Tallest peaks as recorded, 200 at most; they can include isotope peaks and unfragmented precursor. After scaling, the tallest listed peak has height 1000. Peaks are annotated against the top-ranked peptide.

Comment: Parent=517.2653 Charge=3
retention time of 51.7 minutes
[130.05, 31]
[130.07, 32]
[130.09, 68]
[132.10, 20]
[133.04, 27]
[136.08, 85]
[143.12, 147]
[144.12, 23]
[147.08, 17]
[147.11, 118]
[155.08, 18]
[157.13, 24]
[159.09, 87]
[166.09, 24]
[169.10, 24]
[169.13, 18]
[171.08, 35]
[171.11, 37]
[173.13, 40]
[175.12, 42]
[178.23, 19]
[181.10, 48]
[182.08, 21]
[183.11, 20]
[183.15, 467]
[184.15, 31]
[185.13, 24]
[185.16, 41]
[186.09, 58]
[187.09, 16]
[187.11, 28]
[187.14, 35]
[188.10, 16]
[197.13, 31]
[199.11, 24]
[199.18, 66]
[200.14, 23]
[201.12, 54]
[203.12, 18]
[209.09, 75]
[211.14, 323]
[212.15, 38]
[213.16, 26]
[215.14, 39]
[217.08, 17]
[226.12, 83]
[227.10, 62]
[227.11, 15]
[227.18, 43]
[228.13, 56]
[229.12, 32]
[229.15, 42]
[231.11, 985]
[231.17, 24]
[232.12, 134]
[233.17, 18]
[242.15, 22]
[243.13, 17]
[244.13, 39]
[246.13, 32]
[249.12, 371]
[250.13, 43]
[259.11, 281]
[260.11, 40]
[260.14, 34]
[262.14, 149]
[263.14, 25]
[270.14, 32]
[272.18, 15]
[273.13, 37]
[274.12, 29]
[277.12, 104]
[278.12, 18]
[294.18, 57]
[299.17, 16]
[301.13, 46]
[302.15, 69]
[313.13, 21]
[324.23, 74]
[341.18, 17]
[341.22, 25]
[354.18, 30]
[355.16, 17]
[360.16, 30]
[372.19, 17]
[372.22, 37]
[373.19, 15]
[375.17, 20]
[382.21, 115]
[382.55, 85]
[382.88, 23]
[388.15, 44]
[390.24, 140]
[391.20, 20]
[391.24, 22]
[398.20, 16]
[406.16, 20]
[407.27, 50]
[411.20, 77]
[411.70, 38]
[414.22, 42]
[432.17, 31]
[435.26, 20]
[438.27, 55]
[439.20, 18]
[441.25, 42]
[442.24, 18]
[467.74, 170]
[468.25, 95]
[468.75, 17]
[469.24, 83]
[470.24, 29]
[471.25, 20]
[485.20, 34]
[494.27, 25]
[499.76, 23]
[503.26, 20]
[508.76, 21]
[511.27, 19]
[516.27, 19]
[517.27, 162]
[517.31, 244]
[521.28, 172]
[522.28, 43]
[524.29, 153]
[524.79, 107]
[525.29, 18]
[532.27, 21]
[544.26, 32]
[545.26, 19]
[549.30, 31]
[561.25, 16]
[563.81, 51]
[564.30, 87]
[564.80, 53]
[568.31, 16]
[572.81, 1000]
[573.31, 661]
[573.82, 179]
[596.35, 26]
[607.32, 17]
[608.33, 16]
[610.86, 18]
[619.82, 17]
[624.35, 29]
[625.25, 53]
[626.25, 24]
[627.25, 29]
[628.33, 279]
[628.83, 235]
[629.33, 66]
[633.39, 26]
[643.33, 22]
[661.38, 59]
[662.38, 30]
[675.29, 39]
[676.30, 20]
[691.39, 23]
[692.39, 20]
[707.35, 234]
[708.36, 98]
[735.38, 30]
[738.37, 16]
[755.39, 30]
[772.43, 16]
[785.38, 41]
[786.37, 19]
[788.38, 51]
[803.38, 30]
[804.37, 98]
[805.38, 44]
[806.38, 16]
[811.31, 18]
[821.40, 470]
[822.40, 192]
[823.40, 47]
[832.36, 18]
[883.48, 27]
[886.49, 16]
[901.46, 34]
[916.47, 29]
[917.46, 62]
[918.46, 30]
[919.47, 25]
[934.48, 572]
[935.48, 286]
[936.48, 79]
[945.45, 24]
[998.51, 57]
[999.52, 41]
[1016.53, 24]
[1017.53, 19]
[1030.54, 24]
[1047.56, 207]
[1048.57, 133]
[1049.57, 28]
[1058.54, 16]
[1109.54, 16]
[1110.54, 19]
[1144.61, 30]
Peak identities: {"147.11": "y1+", "262.14": "y2+", "390.24": "y3+", "521.28": "y4+", "707.35": "y5+", "354.18": "y5++", "821.40": "y6+", "411.20": "y6++", "934.48": "y7+", "467.74": "y7++", "1047.56": "y8+", "524.29": "y8++", "1144.61": "y9+", "572.81": "y9++", "382.21": "y9+++", "277.12": "b2+", "406.16": "b3+", "130.09": "y1-NH3+", "244.13": "y2-H2O+", "372.22": "y3-H2O+", "187.11": "y3-NH3++", "503.26": "y4-H2O+", "804.37": "y6-NH3+", "916.47": "y7-H2O+", "917.46": "y7-NH3+", "1030.54": "y8-NH3+", "563.81": "y9-H2O++", "564.30": "y9-NH3++", "628.33": "y10-H2O++", "259.11": "b2-H2O+", "388.15": "b3-H2O+", "485.20": "b4-H2O+", "249.12": "a2+", "183.15": "int PL-CO", "199.11": "int EP-CO", "199.18": "int LL-CO", "200.14": "int LN-CO", "209.09": "int EP-H2O", "211.14": "int PL", "227.10": "int EP", "227.18": "int LL", "228.13": "int LN", "260.14": "int MK", "273.13": "int NW-CO", "301.13": "int NW", "324.23": "int PLL", "341.22": "int LLN", "375.17": "int MKD", "414.22": "int LNW", "432.17": "int NWM", "438.27": "int PLLN", "545.26": "int LNWM", "561.25": "int WMKD", "624.35": "int PLLNW", "755.39": "int PLLNWM", "159.09": "immonium W", "184.15": "int PL-CO iso1", "212.15": "int PL iso1", "250.13": "a2+ iso1", "260.11": "b2-H2O+ iso1", "263.14": "y2+ iso1", "278.12": "b2+ iso1", "382.55": "y9+++ iso1", "382.88": "y9+++ iso2", "391.24": "y3+ iso1", "411.70": "y6++ iso1", "468.25": "y7++ iso1", "468.75": "y7++ iso2", "522.28": "y4+ iso1", "524.79": "y8++ iso1", "525.29": "y8++ iso2", "564.80": "y9-NH3++ iso1", "573.31": "y9++ iso1", "573.82": "y9++ iso2", "628.83": "y10-H2O++ iso1", "629.33": "y10-H2O++ iso2", "708.36": "y5+ iso1", "805.38": "y6-NH3+ iso1", "806.38": "y6-NH3+ iso2", "822.40": "y6+ iso1", "823.40": "y6+ iso2", "918.46": "y7-NH3+ iso1", "919.47": "y7-NH3+ iso2", "935.48": "y7+ iso1", "936.48": "y7+ iso2", "1048.57": "y8+ iso1", "1049.57": "y8+ iso2"}
Proposed peptides:
1) EFEPLLNWMKDK | fairly high
Molecular formula: C72H108N16O20S; Explained intensity: 67%; Bonds covered: 10 of 11; Residues the ladder does not order: E1-F2

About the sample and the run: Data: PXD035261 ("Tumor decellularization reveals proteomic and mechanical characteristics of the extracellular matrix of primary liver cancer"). Sample species: Homo sapiens. Cleaved with trypsin. MS2 spectra: HCD, acquired on Orbitrap Fusion Lumos.